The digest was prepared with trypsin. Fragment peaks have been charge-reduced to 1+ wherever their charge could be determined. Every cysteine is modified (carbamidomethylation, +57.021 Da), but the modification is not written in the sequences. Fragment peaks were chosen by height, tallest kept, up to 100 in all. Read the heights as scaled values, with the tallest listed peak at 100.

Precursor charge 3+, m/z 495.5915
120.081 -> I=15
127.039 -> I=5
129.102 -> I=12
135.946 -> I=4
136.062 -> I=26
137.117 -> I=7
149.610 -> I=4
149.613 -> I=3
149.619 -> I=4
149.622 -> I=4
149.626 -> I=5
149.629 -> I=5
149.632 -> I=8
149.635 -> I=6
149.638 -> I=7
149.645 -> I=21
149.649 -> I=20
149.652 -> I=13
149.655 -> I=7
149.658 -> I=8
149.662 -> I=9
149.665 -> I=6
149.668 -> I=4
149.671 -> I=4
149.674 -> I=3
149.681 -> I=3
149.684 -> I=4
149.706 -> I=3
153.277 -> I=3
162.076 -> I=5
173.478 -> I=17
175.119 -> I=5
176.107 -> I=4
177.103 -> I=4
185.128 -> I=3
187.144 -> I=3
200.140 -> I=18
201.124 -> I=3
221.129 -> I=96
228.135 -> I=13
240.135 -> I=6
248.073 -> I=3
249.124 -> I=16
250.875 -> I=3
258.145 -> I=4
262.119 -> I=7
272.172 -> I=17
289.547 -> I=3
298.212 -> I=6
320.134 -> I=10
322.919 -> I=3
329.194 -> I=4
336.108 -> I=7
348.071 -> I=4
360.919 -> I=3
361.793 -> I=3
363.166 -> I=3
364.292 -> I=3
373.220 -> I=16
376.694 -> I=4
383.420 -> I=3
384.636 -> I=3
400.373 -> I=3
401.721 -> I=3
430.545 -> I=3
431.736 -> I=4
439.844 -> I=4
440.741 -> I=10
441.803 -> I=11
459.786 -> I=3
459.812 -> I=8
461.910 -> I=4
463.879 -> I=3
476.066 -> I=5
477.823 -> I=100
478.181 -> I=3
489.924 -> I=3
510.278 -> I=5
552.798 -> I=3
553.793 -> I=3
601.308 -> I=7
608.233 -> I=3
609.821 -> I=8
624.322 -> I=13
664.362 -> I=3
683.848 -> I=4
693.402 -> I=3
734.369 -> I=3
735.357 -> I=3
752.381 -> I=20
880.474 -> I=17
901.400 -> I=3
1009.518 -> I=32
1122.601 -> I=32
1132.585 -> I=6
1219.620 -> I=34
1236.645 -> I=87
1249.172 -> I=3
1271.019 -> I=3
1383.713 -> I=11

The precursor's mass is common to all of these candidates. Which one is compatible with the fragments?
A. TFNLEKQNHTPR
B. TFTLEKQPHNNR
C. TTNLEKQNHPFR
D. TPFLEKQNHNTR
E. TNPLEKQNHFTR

Option A. Count the b and y ions that match: 15 for A, 4 for B, 2 for C, 2 for D and 2 for E.

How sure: secure, 99%
Peak labels:
m/z 120.081: Imm-F
m/z 175.119: y(1)
m/z 200.140: NL-CO internal
m/z 221.129: a(2)
m/z 228.135: NL internal
m/z 240.135: EK-H2O internal
m/z 249.124: b(2)
m/z 258.145: EK internal
m/z 262.119: FN internal
m/z 272.172: y(2)
m/z 363.166: b(3)
m/z 373.220: y(3)
m/z 376.694: y(6)^2
m/z 431.736: y(7)-H2O^2
m/z 440.741: y(7)^2
m/z 461.910: y(11)^3
m/z 510.278: y(4)
m/z 552.798: y(9)-H2O^2
m/z 609.821: y(10)-H2O^2
m/z 624.322: y(5)
m/z 683.848: y(11)-NH3^2
m/z 734.369: y(6)-H2O
m/z 735.357: y(6)-NH3
m/z 752.381: y(6)
m/z 880.474: y(7)
m/z 1009.518: y(8)
m/z 1122.601: y(9)
m/z 1219.620: y(10)-NH3
m/z 1236.645: y(10)
m/z 1383.713: y(11)